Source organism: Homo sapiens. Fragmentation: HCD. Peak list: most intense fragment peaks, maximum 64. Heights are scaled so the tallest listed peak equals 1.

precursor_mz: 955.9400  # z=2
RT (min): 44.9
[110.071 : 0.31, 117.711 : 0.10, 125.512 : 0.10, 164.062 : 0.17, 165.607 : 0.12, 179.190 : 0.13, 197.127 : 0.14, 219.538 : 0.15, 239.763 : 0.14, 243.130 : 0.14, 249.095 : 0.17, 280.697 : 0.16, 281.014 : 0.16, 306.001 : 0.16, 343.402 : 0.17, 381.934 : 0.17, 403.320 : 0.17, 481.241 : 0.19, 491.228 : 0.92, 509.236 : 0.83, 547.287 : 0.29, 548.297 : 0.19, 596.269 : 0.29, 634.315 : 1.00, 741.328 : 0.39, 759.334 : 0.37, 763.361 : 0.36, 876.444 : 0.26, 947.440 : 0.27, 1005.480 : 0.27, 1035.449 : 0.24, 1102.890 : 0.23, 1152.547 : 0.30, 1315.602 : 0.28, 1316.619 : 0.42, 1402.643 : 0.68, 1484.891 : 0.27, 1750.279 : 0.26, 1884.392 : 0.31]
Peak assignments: 547.287: y5; 634.315: y6; 763.361: y7; 876.444: y8; 1005.480: y9; 1152.547: y10; 1315.602: y11; 1402.643: y12; 243.130: b2; 509.236: b4; 596.269: b5; 759.334: b6; 1035.449: b8; 491.228: b4-H2O; 741.328: b6-H2O; 481.241: a4; 947.440: precursor-NH3++; 110.071: imm. H
Peptide candidates:
1) ELEHSYFELESSGLRD [99%]
Modifications: none; Formula: C83H123N21O31; Monoisotopic mass: 1909.8694 Da; Mass error: -2.1 ppm; Backbone bonds with an ion: 9 of 15; Protein: Protein kinase C-binding protein NELL1 (NELL1, Q92832); Protein positions: 108-123; Neutral mass: 1909.865 Da; Residues whose order the peaks leave open: E1-L2, E3-H4, S12-D16